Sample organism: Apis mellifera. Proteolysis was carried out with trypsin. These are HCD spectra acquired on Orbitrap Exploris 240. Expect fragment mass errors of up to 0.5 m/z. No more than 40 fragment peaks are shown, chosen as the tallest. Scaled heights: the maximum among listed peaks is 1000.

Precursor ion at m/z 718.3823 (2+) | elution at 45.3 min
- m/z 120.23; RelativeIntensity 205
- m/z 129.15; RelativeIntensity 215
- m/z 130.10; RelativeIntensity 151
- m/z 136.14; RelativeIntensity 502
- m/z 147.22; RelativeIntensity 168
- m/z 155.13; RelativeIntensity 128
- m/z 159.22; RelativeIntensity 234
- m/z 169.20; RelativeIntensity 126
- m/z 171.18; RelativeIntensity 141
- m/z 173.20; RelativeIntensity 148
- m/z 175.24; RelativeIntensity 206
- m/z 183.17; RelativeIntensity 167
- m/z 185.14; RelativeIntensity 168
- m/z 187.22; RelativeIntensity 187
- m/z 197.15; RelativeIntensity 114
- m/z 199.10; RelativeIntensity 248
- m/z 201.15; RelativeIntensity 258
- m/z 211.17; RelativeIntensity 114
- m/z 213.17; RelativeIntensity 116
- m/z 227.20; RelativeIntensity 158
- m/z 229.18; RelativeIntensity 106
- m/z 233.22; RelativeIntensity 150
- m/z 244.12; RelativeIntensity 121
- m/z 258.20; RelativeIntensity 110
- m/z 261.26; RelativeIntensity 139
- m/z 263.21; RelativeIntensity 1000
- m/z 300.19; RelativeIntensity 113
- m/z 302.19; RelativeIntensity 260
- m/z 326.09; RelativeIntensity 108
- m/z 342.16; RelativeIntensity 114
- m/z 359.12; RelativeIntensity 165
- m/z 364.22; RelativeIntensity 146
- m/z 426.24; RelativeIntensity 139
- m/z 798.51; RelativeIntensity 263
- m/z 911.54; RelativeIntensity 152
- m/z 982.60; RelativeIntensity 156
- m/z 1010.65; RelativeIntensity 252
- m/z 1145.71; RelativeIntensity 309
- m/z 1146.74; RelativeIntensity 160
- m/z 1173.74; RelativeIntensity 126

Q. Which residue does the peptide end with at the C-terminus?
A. Residue: phenylalanine (F).

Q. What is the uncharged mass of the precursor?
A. Result 1434.750 Da; calc: (m/z − 1.00728) × 2.

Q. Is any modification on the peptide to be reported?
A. Modifications to report: none.

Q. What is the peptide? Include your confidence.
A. RSEPSVAAIVYPF
Chance of being right: 99%
Runners-up: -

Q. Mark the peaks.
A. 120.23 imm. F, 129.15 a1, 136.14 imm. Y, 227.20 b2-17, 244.12 b2, 263.21 y2, 426.24 y3, 798.51 b8, 911.54 b9, 982.60 a10, 1010.65 b10, 1145.71 a11, 1173.74 b11

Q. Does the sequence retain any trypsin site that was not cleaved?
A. Yes, 1: after R1.